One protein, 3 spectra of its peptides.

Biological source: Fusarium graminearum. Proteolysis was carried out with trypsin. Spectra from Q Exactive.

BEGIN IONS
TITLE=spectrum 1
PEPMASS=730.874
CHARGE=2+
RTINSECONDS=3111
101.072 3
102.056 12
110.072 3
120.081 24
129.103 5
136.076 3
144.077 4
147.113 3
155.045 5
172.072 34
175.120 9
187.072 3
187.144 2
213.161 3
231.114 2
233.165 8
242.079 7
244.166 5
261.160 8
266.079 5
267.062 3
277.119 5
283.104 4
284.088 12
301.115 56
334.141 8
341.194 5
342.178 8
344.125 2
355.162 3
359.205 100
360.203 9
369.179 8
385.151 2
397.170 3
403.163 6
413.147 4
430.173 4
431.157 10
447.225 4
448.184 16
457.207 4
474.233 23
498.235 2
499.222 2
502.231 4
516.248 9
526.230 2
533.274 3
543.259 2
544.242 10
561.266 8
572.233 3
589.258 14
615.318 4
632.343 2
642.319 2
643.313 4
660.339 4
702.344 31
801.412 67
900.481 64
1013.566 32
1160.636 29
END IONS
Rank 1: NGEFLVVLDDPSR (99%)
Peak annotations:
y1 175.120
y3 359.205
y4 474.233
y5 589.258
y6 702.344
y7 801.412
y8 900.481
y9 1013.566
y10 1160.636
b2 172.072
b3 301.115
b4 448.184
b5 561.266
b6 660.339
y3-H2O 341.194
y3-NH3 342.178
y4-NH3 457.207
y5-NH3 572.233
b2-NH3 155.045
b3-H2O 283.104
b3-NH3 284.088
b4-H2O 430.173
b4-NH3 431.157
b5-H2O 543.259
b5-NH3 544.242
b6-NH3 643.313
a2 144.077
a5 533.274
a6 632.343
internal GE 187.072
internal LV 213.161
internal FL-CO 233.165
internal FL 261.160
internal EF 277.119
internal GEF 334.141
internal GEFL 447.225
immonium E 102.056
immonium F 120.081

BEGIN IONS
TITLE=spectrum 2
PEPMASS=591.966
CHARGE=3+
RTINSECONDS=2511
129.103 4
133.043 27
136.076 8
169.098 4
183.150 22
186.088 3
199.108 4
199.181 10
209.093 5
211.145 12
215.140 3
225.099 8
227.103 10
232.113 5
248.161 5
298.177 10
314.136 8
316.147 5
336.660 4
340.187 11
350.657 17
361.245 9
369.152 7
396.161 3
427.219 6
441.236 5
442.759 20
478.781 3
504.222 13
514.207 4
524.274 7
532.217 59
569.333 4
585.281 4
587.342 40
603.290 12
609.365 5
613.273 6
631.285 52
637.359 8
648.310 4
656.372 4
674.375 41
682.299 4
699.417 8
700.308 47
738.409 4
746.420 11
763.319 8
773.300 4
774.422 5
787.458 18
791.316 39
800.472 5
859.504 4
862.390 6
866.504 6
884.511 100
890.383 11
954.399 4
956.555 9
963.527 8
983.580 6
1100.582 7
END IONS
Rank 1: HSSGYVC[+57.0215]VPLSPELTK (99%)
Peak annotations:
y2 248.161
y3 361.245
y5 587.342
y6 674.375
y7 787.458
y8 884.511
y8++ 442.759
y9 983.580
b2 225.099
b4 369.152
b5 532.217
b6 631.285
b6++ 316.147
b7 791.316
b7++ 396.161
b8 890.383
y1-H2O 129.103
y5-H2O 569.333
y8-H2O 866.504
b5-H2O 514.207
b6-H2O 613.273
b7-H2O 773.300
b11-H2O++ 585.281
a5 504.222
a6 603.290
a7 763.319
a8 862.390
internal PL-CO 183.150
internal PE-CO 199.108
internal PE-H2O 209.093
internal PL 211.145
internal LT 215.140
internal PE 227.103
internal PLS 298.177
internal SPE 314.136
internal PEL 340.187
internal LSPE 427.219
internal PELT 441.236
internal PLSPE 524.274
internal PLSPEL 637.359
immonium C(cam) 133.043
immonium Y 136.076

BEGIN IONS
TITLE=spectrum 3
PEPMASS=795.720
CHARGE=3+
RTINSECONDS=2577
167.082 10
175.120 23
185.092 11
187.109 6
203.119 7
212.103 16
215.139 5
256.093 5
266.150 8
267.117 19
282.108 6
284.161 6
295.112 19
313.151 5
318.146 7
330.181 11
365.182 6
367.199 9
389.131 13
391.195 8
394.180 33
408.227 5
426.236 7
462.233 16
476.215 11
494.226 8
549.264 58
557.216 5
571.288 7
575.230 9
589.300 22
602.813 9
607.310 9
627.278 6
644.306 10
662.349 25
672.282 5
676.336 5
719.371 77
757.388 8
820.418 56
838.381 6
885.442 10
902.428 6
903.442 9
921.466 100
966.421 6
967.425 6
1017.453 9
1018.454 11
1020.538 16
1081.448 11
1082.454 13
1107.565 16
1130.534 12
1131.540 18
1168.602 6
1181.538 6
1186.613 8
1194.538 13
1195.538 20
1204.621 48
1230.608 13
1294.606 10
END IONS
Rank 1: GTAYTISVDSADPSVTTGISATDR (99%)
Peak annotations:
y1 175.120
y3 391.195
y4 462.233
y5 549.264
y6 662.349
y7 719.371
y8 820.418
y9 921.466
y10 1020.538
y11 1107.565
y12 1204.621
y12++ 602.813
b5 494.226
b6 607.310
b12 1181.538
y12-H2O 1186.613
b3-H2O 212.103
b5-H2O 476.215
b6-H2O 589.300
b7-H2O 676.336
internal PS-H2O 167.082
internal PS 185.092
internal SV 187.109
internal TI 215.139
internal PSV-H2O 266.150
internal PSV 284.161
internal DSAD 389.131
Likely co-fragmented peptide: M[+15.9949]FVLDEADEM[+15.9949]LSR, charge 2, m/z 794.35; its peaks: b2 295.112, b3 394.180, y8 966.421, y9 1081.448, y10 1194.538

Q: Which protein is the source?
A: 3,4-dihydroxy-2-butanone 4-phosphate synthase (FUG_LOCUS693, A0A2H3FLK9, Gibberella zeae).

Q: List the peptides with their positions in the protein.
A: NGEFLVVLDDPSR (22-34), HSSGYVCVPLSPELTK (58-73), GTAYTISVDSADPSVTTGISATDR (89-112).

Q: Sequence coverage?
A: 23% (53 of 235 residues).